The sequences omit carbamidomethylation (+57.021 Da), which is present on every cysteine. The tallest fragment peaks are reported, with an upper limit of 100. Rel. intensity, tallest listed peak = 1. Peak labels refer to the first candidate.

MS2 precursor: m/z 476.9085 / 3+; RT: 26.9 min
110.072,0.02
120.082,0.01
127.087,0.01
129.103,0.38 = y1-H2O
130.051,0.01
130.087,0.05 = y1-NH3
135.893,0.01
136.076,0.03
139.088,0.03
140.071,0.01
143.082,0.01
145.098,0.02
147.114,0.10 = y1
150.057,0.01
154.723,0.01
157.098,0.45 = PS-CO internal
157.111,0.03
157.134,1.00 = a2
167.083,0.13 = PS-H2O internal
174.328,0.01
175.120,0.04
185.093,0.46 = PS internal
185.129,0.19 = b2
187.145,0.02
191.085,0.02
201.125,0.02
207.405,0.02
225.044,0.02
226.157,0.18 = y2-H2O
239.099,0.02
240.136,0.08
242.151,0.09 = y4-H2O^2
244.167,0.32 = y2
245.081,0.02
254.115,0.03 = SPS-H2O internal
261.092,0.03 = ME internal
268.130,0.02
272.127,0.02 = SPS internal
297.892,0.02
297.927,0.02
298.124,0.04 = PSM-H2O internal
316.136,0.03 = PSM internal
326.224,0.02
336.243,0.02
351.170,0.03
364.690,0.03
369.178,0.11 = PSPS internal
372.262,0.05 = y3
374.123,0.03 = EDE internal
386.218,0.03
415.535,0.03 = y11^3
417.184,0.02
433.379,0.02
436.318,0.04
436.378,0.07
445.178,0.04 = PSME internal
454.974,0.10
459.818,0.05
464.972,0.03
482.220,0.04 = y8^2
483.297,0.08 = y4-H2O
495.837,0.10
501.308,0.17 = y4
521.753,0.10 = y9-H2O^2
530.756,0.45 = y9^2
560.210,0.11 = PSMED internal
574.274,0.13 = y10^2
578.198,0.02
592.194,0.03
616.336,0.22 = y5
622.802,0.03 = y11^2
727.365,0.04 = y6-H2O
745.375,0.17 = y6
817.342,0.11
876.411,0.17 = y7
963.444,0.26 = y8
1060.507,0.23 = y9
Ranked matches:
* ALPSPSMEDEKPK 0.99
Bond coverage: 11 of 12
Taxon: Homo sapiens
Precursor neutral mass: 1427.704 Da

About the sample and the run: Organism(s): Homo sapiens. Fragmentation | HCD.